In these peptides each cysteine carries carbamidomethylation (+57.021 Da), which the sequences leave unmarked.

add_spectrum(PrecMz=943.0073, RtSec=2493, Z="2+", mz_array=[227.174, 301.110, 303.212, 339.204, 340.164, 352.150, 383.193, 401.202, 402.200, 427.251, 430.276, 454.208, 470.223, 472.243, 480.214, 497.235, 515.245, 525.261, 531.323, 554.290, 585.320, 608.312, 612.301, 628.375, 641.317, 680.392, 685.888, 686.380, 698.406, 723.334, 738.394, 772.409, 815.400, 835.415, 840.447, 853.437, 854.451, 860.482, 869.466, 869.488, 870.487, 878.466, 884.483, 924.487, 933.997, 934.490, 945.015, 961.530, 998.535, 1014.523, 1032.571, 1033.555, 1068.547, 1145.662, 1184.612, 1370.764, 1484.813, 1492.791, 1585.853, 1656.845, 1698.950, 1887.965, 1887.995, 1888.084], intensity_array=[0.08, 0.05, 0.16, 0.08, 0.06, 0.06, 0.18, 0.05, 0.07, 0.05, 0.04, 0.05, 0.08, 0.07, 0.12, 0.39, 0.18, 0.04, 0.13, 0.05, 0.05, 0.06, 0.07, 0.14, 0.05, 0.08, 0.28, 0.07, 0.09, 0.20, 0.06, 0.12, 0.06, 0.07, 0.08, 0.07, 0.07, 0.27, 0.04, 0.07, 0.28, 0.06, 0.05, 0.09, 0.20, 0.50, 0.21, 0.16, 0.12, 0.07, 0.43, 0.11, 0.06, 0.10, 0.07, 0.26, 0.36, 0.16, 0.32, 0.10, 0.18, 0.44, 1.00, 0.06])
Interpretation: GEITNPQLATITDLDKR, 0.99
Modified residues: none; Elemental formula: C80H137N23O29; Explained intensity: 52%; Bond coverage: 11 of 16; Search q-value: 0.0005; Protein match: NADH-quinone oxidoreductase chain M (nuoM, A0A0H3C7Z6); Location: 441-457; Precursor neutral mass: 1884.000 Da; Specificity: one end was not made by the enzyme
Annotated peaks: y2 at 303.212; PQL internal at 339.204; NPQ internal at 340.164; b4-H2O at 383.193; b4 at 401.202; DLDK internal at 472.243; b5-H2O at 497.235; b5 at 515.245; y4 at 531.323; b6 at 612.301; y12++ at 685.888; b7-NH3 at 723.334; b8-H2O at 835.415; b8 at 853.437; y7 at 860.482; b9 at 924.487; prec-H2O++ at 933.997; prec-NH3++ at 934.490; y8 at 961.530; y9 at 1032.571; y10 at 1145.662; y12 at 1370.764; y13 at 1484.813; y14 at 1585.853; y15 at 1698.950

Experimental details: Organism(s): Caulobacter vibrioides NA1000. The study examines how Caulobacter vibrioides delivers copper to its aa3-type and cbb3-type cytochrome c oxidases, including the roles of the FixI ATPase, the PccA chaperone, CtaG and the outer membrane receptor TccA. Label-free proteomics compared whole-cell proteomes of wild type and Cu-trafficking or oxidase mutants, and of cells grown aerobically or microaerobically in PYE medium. The sample: strain: NA1000; material: whole cells. Digested with trypsin. The instrument was timsTOF Pro.